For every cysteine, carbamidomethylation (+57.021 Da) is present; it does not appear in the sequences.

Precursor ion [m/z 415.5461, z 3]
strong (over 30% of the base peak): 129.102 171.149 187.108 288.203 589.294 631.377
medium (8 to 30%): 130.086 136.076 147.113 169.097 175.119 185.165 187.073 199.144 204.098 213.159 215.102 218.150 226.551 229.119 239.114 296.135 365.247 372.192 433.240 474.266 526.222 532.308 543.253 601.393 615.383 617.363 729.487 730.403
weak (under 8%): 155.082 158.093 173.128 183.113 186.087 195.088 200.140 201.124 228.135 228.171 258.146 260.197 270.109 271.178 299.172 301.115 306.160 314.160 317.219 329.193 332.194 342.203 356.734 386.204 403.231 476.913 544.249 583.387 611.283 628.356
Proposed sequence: AKDNNIDADIR
Estimated probability: 99%
PTMs: none; Chemical formula: C50H85N17O20; Calculated mass: 1243.6157 Da; Intensity explained: 22%; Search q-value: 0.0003; Source protein: 16S RNA G1207 methylase RsmC (Ferpe_1668, H9UDY3); Protein's organism: Fervidobacterium pennivorans; Observed mass: 1243.616 Da; Order taken from the database: A1-K2, D3-N5
Assignments: 158.093 -> y1-NH3; 175.119 -> y1; 183.113 -> b2-NH3; 200.140 -> b2; 271.178 -> y2-NH3; 288.203 -> y2; 386.204 -> y3-NH3; 403.231 -> y3; 474.266 -> y4; 526.222 -> b5-NH3; 543.253 -> b5; 589.294 -> y5

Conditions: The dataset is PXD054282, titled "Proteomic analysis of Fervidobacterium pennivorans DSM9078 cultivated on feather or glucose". The origin of the sample is Fervidobacterium pennivorans DSM 9078. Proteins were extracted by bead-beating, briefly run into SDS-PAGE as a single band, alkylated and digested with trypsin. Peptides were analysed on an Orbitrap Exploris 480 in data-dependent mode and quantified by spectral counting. Conditions of this sample: strain: DSM 9078; genome: CP003260. The peptides come from proteins digested with trypsin. MS/MS acquired on Orbitrap Exploris 480.